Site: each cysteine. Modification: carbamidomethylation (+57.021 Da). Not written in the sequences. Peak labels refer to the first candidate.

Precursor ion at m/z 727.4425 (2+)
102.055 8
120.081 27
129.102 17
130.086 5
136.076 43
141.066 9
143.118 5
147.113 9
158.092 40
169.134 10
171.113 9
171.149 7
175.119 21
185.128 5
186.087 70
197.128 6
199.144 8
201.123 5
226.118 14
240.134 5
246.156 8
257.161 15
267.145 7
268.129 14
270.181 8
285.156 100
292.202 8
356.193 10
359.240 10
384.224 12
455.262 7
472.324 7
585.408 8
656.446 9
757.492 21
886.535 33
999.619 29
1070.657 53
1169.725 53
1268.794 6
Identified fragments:
175.12	y1 +R
246.16	y2 +A
359.24	y3 +L
472.32	y4 +I
585.41	y5 +L
656.45	y6 +A
757.49	y7 +T
886.54	y8 +E
999.62	y9 +L
1070.66	y10 +A
1169.73	y11 +V
1268.79	y12 +V
186.09	b2 +NA
285.16	b3 +V
384.22	b4 +V
455.26	b5 +A
267.15	b3-H2O
268.13	b3-NH3
158.09	a2
257.16	a3
143.12	int. AV-CO
171.11	int. AV
171.15	int. VV-CO
185.13	int. AL
199.14	int. VV
270.18	int. AVV
102.06	imm E
Candidate: NAVVALETALILAR
Estimated confidence: very strong
PTMs: none; Chemical formula: C65H116N18O19; Calculated monoisotopic mass: 1452.8664 Da; Precursor mass error: +2.8 ppm; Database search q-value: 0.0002; Protein's organism: Acetivibrio thermocellus; Precursor neutral mass: 1452.870 Da; Residues the ladder does not order: N1-A2

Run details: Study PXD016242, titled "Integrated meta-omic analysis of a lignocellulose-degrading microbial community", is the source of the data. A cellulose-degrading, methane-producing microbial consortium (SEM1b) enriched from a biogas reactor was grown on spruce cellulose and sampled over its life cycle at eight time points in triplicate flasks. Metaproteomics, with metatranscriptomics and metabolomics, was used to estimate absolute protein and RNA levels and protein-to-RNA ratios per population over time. Sample details: organism: SEM1b microbial consortium (Ruminiclostridium thermocellum, Coprothermobacter proteolyticus, Methanothermobacter thermautotrophicus and others); material: cells from culture; medium: spruce cellulose medium; time: 23 h. The proteins were cleaved with trypsin. The fragmentation method was HCD, and the measurements were made on Q Exactive.